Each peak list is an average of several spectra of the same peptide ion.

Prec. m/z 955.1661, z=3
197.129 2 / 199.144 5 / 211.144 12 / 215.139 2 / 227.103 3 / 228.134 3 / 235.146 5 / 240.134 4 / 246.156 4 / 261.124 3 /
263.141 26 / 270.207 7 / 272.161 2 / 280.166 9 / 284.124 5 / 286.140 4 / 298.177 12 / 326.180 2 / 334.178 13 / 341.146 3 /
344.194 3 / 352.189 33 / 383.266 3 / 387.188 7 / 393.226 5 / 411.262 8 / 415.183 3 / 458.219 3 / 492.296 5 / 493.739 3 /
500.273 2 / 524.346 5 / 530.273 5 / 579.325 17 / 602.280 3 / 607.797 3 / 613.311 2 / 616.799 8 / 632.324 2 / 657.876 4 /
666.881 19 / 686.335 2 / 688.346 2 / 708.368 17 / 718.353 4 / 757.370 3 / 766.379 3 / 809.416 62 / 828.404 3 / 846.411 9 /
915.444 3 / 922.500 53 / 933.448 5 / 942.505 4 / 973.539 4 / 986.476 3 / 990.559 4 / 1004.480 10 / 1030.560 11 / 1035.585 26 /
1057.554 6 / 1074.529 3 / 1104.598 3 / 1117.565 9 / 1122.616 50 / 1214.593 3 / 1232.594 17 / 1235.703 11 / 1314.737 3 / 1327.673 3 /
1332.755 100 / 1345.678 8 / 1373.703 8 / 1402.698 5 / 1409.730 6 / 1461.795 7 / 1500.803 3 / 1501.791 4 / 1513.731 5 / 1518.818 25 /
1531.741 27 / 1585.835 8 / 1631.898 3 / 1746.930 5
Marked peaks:
y2	246.156
y3	393.226
y4	492.296
y5	579.325
y6	708.368
y7	809.416
y8	922.500
y9	1035.585
y10	1122.616
y11	1235.703
y12	1332.755
y12^2	666.881
y13	1461.795
y14	1518.818
y15	1631.898
y16	1746.930
b4	344.194
b5	530.273
b7	718.353
b8	846.411
b9	933.448
b10	1004.480
b11	1117.565
b12	1232.594
b12^2	616.799
b13	1345.678
b14	1402.698
b15	1531.741
b15^2	766.379
y10-H2O	1104.598
y12-H2O	1314.737
y12-H2O^2	657.876
y14-H2O	1500.803
y14-NH3	1501.791
b4-H2O	326.180
b6-H2O	613.311
b8-H2O	828.404
b9-H2O^2	458.219
b10-H2O	986.476
b10-H2O^2	493.739
b12-H2O	1214.593
b12-H2O^2	607.797
b13-H2O	1327.673
b15-H2O	1513.731
b15-H2O^2	757.370
internal-IT-H2O	197.129
internal-PL	211.144
internal-IT	215.139
internal-EP	227.103
internal-SAL	272.161
internal-PLS-H2O	280.166
internal-GEP	284.124
internal-DLG	286.140
internal-PLS	298.177
internal-SVF	334.178
internal-SALD	387.188
internal-PLSL	411.262
internal-DLGE	415.183
internal-PLSLI	524.346
Match: GTGKWTSQSALDLGEPLSLITESVFAR
Assignment confidence: 99%
Not ruled out: nothing close
Elemental formula: C127H203N33O42 | Calculated mass: 2862.4763 Da | Explained intensity: 80% | From protein: 6-phosphogluconate dehydrogenase, decarboxylating (gnd, P00350) | Residues: 261-287 | Stretches of unproven order: G1-K4, T6-S7, A26-R27

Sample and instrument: Sample from Escherichia coli. Spectra were acquired by HCD fragmentation.